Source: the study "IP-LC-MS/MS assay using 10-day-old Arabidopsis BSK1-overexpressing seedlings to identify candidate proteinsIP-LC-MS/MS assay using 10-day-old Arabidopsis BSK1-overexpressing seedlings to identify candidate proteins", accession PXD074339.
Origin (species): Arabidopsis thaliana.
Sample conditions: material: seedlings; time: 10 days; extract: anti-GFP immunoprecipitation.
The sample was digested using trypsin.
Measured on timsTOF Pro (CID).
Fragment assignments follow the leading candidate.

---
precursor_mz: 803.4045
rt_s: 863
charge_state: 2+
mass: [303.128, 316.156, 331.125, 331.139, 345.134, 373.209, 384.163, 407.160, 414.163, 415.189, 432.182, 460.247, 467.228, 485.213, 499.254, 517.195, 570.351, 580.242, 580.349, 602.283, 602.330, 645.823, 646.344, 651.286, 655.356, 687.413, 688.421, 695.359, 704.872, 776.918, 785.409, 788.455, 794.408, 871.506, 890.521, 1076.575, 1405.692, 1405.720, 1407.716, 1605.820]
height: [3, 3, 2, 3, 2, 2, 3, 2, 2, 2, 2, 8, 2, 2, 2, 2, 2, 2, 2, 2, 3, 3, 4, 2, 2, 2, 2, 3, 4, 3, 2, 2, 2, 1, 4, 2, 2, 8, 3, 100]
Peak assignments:
  373.21 y3+ +PEK
  460.25 y4+ +S
  687.41 y6+ +VK
  788.46 y7+ +T
  602.33 y12++
  645.82 y13++ +S
  1405.69 y14+ +D
  316.16 b3+ +TVD
  602.28 b7+
  871.51 y8-H2O+
  794.41 prec-H2O++
ID: TVDSGAADTTVKSPEK
Confidence in the match: probable
Runners-up: none
Calculated mass: 1604.7893 Da; Intensity explained: 14%; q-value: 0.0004; Order not shown by the fragments: T1-V2, G5-A7, D8-T9, V11-K12, P14-K16